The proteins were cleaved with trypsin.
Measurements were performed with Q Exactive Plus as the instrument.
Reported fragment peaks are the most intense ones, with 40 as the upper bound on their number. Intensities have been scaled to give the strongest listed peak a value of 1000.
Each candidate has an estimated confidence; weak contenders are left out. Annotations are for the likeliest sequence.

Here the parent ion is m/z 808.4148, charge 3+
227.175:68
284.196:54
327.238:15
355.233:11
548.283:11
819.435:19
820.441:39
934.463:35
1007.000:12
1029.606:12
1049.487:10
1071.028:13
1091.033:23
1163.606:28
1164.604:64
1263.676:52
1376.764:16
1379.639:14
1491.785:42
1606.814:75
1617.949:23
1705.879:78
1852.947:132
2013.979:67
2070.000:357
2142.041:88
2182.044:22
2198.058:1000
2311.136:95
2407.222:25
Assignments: 227.175 -> b2, 284.196 -> b3, 934.463 -> y8, 1163.606 -> y10, 819.435 -> y7, 327.238 -> a4, 355.233 -> b4, 548.283 -> y4
Putative peptide: ILGAGC[+57.0215]FVDDIVKTDGTLMIER (good, 90%)
Modified residues: carbamidomethylation on C6; Chemical formula: C105H175N27O34S2; Monoisotopic mass: 2422.2236 Da; Explained intensity: 10%; Backbone bonds with an ion: 7 of 21; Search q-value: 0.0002; Neutral mass: 2422.223 Da; Order not shown by the fragments: G5-V12, K13-T14, G16-L18, M19-R22